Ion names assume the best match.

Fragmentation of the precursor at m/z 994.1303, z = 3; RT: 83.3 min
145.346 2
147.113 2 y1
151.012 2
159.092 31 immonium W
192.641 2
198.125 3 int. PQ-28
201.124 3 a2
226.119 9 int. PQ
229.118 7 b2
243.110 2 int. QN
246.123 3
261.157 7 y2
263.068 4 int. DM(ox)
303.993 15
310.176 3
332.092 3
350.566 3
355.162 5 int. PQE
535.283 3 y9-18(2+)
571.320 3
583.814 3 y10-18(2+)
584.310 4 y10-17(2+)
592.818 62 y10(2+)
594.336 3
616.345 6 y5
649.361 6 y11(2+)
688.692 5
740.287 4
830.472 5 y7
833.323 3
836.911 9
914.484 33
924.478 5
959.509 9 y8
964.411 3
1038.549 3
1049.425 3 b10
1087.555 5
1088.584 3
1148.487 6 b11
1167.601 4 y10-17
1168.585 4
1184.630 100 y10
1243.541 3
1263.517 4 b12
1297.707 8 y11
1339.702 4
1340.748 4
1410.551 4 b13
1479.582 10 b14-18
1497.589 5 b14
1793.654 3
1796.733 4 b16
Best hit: VEMGTSSQNDVDM(ox)SWIPQETLNQINK
Confidence in the match: 99%
Mods: oxidation on M13
Calculated monoisotopic mass: 2979.3590 Da
Protein: Translocon-associated protein subunit alpha (SSR1, A6QLP7)
Taxon: Bos taurus

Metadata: Taxonomy: Bos taurus. Digestion was done with trypsin. The instrument was Q Exactive, and the fragmentation method was HCD.